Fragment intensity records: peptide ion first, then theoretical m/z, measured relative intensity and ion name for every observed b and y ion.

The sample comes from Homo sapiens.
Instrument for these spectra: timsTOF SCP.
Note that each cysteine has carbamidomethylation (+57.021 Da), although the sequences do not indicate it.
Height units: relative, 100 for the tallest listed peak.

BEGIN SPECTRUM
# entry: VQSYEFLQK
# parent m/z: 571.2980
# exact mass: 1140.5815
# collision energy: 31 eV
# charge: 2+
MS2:
#1 (275.171 | 100) (y2)
#2 (388.255 | 81) (y3)
#3 (535.324 | 58) (y4)
#4 (607.272 | 76) (b5)
#5 (664.366 | 79) (y5)
#6 (914.462 | 44) (y7)
#7 (1042.520 | 49) (y8)
END SPECTRUM

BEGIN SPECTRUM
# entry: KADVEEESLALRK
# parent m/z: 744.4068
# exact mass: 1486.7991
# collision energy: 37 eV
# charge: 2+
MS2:
#1 (414.235 | 100) (b4)
#2 (487.335 | 72) (y4)
#3 (543.277 | 79) (b5)
#4 (600.419 | 28) (y5)
#5 (672.320 | 61) (b6)
#6 (687.451 | 30) (y6)
#7 (801.362 | 24) (b7)
#8 (816.494 | 25) (y7)
#9 (945.536 | 48) (y8)
#10 (1074.579 | 24) (y9)
#11 (1173.647 | 48) (y10)
END SPECTRUM

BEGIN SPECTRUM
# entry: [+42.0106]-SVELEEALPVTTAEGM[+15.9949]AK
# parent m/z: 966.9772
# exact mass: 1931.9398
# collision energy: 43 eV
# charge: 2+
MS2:
#1 (229.118 | 45) (b2)
#2 (358.161 | 96) (b3)
#3 (365.185 | 44) (y3)
#4 (422.207 | 34) (y4)
#5 (471.245 | 44) (b4)
#6 (551.249 | 24) (y5)
#7 (600.288 | 60) (b5)
#8 (622.286 | 48) (y6)
#9 (723.334 | 49) (y7)
#10 (729.330 | 58) (b6)
#11 (800.367 | 100) (b7)
#12 (824.382 | 22) (y8)
#13 (913.451 | 21) (b8)
#14 (923.450 | 22) (y9)
#15 (1020.503 | 47) (y10)
#16 (1133.587 | 22) (y11)
#17 (1204.624 | 13) (y12)
END SPECTRUM

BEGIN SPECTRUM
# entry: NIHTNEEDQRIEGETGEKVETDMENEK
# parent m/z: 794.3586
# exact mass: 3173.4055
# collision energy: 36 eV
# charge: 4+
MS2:
#1 (365.193 | 45) (b3)
#2 (383.158 | 67) (y6^2)
#3 (390.198 | 56) (y3)
#4 (466.241 | 100) (b4)
#5 (619.281 | 84) (b10^2)
#6 (650.281 | 69) (y5)
#7 (833.377 | 69) (b14^2)
#8 (848.373 | 74) (y15^2)
#9 (866.356 | 28) (y7)
#10 (883.901 | 59) (b15^2)
#11 (912.411 | 7) (b16^2)
#12 (912.894 | 7) (y16^2)
#13 (953.396 | 58) (b8)
#14 (976.933 | 49) (b17^2)
#15 (995.399 | 61) (y8)
#16 (1040.980 | 53) (b18^2)
#17 (1094.467 | 50) (y9)
END SPECTRUM

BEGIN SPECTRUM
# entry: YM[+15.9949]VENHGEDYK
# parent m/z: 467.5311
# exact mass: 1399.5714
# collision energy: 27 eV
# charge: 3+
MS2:
#1 (310.176 | 80) (y2)
#2 (311.106 | 90) (b2)
#3 (410.174 | 94) (b3)
#4 (424.174 | 67) (b7^2)
#5 (425.203 | 100) (y3)
#6 (545.744 | 81) (y9^2)
#7 (554.246 | 67) (y4)
#8 (611.267 | 70) (y5)
#9 (619.261 | 10) (y10^2)
#10 (748.326 | 60) (y6)
#11 (790.319 | 39) (b6)
#12 (862.369 | 61) (y7)
END SPECTRUM